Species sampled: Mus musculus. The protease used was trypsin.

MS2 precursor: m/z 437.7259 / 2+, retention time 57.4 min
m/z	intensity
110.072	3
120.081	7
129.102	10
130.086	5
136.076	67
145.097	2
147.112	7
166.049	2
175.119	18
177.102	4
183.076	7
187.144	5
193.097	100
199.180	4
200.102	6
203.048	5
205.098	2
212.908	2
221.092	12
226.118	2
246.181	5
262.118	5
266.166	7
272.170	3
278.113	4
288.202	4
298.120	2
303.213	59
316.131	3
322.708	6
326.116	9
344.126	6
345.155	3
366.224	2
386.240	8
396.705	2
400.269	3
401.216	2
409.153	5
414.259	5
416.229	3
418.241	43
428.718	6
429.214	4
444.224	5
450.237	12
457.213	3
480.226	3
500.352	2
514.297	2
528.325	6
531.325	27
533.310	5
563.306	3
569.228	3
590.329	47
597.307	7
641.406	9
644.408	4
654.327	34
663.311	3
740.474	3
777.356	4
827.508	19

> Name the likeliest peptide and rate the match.
1. C[Pyro-carbamidomethyl]SLIDKR (fairly confident)

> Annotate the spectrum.
y(1) +R 175.119, y(2) +K 303.213, y(3) +D 418.241, y(4) +I 531.325, y(4)^2 266.166, y(5) +L 644.408, y(5)^2 322.708, y(6)^2 +S 366.224, b(3) +C[Pyro-carbamidomethyl]SL 344.126, b(4) +I 457.213, y(3)-NH3 401.216, y(4)-NH3 514.297, b(3)-H2O 326.116, a(2) 203.048, a(3) 316.131, precursor-H2O^2 428.718, precursor-NH3^2 429.214

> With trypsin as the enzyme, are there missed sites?
The peptide has 1, after K6.

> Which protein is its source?
CD166 antigen (Alcam, Q61490), residues 313 to 319.

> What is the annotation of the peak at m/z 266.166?
m/z 266.166: y(4)^2, the last 4 residues (IDKR), charge 2+.